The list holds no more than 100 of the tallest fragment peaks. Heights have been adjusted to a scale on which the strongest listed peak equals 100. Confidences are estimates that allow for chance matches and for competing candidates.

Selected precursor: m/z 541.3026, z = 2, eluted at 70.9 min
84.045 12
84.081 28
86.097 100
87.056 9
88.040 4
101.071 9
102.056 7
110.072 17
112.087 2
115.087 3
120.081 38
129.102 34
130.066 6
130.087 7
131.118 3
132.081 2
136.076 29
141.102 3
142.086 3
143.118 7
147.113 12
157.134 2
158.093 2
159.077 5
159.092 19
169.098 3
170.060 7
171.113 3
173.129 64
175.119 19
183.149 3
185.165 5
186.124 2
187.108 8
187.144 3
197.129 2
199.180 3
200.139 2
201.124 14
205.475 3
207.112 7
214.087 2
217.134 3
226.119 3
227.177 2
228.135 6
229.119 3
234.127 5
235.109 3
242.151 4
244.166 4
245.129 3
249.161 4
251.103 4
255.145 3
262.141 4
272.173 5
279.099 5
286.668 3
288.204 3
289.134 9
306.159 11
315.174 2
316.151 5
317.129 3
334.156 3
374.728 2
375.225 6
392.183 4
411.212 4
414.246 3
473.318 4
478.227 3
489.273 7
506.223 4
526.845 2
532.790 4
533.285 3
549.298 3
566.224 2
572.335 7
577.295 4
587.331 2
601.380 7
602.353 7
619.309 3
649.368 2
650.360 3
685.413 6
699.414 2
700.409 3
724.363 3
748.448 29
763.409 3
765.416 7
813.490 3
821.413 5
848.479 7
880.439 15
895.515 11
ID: WFFQK(cam)LR
Posterior probability: 75%
Peak assignments:
mz,ion
175.119,y1 +R
288.204,y2 +L
473.318,y3 +K(cam)
601.380,y4 +Q
748.448,y5 +F
374.728,y5++
895.515,y6 +F
334.156,b2 +WF
158.093,y1-NH3
306.159,a2
532.790,prec-NH3++
84.045,Imm-Q-NH3
86.097,Imm-L/I
101.071,Imm-Q
112.087,Imm-R-NH3
120.081,Imm-F
159.092,Imm-W

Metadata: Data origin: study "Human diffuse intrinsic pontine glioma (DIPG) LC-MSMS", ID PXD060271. The sample comes from Homo sapiens. Whole cell lysates pulled down with anti-Flag affinity gel; eluates run on SDS-PAGE, Coomassie-stained, all bands excised and in-gel digested; LC-MS/MS on Q Exactive HF; proteins searched against human UniProt at 1% FDR. The sample: material: cells; extract: anti-Flag immunoprecipitation. The digest was prepared with trypsin. The spectra come from Q Exactive HF, and fragmentation was by HCD.